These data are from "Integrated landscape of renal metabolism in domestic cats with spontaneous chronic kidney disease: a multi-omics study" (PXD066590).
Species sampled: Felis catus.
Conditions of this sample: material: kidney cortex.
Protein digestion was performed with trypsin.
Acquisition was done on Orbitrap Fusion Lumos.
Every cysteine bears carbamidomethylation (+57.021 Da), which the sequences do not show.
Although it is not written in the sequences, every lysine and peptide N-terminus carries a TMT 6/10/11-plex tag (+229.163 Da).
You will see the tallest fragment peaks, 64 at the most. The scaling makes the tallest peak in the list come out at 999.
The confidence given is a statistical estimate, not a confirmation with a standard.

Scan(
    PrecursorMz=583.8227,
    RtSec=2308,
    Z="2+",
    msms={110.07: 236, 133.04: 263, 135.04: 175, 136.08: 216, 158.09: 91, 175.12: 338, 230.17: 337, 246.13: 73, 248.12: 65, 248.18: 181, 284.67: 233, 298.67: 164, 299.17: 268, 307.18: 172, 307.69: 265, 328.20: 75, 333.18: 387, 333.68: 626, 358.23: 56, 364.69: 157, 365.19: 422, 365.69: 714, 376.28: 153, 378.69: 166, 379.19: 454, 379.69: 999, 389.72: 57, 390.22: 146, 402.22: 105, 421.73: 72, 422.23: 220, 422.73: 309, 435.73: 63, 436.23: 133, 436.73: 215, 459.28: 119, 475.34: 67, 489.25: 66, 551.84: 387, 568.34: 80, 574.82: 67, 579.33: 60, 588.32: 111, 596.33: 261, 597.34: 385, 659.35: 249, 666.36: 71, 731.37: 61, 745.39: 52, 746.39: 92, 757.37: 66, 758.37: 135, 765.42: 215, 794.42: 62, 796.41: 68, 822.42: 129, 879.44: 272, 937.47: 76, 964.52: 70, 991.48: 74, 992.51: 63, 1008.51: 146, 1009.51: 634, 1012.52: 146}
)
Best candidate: GDSVAYGLR
Estimated confidence: secure, 99%
Mods: only the fixed ones
Elemental formula: C48[13C]4H84N13[15N]O16
Error: +1.2 ppm
Intensity explained: 19%
Protein match: Secreted phosphoprotein 1 (SPP1, A0ABI7YLQ3)
Observed mass: 1165.631 Da
Explained peaks:
- 175.12: y1
- 579.33: y5
- 765.42: y7
- 402.22: b2
- 489.25: b3
- 588.32: b4
- 659.35: b5
- 822.42: b6
- 879.44: b7
- 158.09: y1-NH3
- 328.20: y3-NH3
- 794.42: a6
- 574.82: precursor-H2O 2+
- 136.08: immonium Y
- 230.17: whole tag